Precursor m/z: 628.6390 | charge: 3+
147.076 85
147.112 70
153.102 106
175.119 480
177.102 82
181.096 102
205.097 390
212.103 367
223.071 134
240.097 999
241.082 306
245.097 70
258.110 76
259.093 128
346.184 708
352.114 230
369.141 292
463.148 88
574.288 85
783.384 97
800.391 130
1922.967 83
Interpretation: EQEELDAIRPELDGNR, 0.80 or EQEEIDAIRPELDGNR, 0.10
These differ only by I and L, which have the same mass.
Observed mass: 1882.895 Da
Fragment assignments (top candidate):
147.076 85 ?
147.112 70 ?
153.102 106 ?
175.119 480 y1
177.102 82 ?
181.096 102 ?
205.097 390 ?
212.103 367 ?
223.071 134 ?
240.097 999 b2-H2O
241.082 306 b2-NH3
245.097 70 ?
258.110 76 b2
259.093 128 internal EE
346.184 708 y3
352.114 230 ?
369.141 292 b3-H2O
463.148 88 ?
574.288 85 ?
783.384 97 ?
800.391 130 y7
1922.967 83 ?

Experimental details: The sample was sourced from Microbacterium sp. Sample conditions: strain: HG3. Protein cleavage by trypsin. Mass spectrometer: Q Exactive HF.